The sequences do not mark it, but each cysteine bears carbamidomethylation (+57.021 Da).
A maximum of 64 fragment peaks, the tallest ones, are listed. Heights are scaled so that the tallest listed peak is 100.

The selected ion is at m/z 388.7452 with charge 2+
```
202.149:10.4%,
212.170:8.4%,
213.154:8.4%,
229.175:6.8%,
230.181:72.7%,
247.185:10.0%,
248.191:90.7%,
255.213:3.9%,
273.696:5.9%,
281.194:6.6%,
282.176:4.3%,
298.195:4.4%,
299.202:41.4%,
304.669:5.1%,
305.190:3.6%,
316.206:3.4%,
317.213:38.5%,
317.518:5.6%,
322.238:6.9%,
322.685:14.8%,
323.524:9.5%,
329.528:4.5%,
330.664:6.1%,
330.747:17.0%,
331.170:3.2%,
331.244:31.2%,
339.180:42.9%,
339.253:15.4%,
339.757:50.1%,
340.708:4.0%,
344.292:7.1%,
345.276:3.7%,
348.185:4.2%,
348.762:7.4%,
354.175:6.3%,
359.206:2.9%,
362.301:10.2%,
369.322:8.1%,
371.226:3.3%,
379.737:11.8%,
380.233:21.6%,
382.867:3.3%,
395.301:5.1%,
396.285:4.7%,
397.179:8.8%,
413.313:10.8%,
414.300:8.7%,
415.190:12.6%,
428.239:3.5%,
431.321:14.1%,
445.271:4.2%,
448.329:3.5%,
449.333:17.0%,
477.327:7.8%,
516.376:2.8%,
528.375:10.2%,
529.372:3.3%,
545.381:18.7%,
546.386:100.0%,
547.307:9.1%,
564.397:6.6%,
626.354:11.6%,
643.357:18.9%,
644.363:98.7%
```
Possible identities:
  K(+4)PDSPPK(+4) (0.55)
Measured neutral mass: 775.476 Da
Ions assigned: b2-H2O at 212.17, b2-NH3 at 213.15, b2 at 230.18, y2 at 248.19, b6-H2O²⁺ at 304.67, a3 at 317.21, y6²⁺ at 322.69, precursor-H2O²⁺ at 379.74, precursor-NH3²⁺ at 380.23, int(PDSP) at 397.18, y5 at 547.31, b6 at 626.35, y6 at 644.36

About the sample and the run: Taxonomy: Homo sapiens. Conditions of this sample: strain: Jurkat (CD22BBz CAR clone) co-incubated with NALM6; material: cells; time: 15 min co-incubation; extract: phosphopeptides (TiO2 and Fe-NTA enrichment); fraction: high pH fraction 11. Digestion of the proteins employed trypsin. MS2 spectra: HCD, acquired on Q Exactive HF-X.